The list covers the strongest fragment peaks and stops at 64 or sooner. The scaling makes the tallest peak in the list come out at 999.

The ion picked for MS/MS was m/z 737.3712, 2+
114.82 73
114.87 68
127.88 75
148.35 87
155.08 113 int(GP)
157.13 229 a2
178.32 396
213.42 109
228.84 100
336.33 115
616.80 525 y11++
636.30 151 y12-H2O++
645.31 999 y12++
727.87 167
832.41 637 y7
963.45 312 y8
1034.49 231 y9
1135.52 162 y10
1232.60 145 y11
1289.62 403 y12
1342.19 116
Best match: AIGPTAMGEEDVRK 90%
Precursor mass error: -1.0 ppm
Matched intensity: 75%
Cleavages seen: 6 of 13
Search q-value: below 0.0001
Peptide ends: one end was not made by the enzyme

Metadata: Species listed for the study: Yarrowia lipolytica and Rhodotorula toruloides. Sample details: strain: IFO0880; material: cells; method: label-free data-dependent acquisition, Orbitrap Fusion Lumos. The proteins were cleaved with trypsin. The fragments were produced by HCD.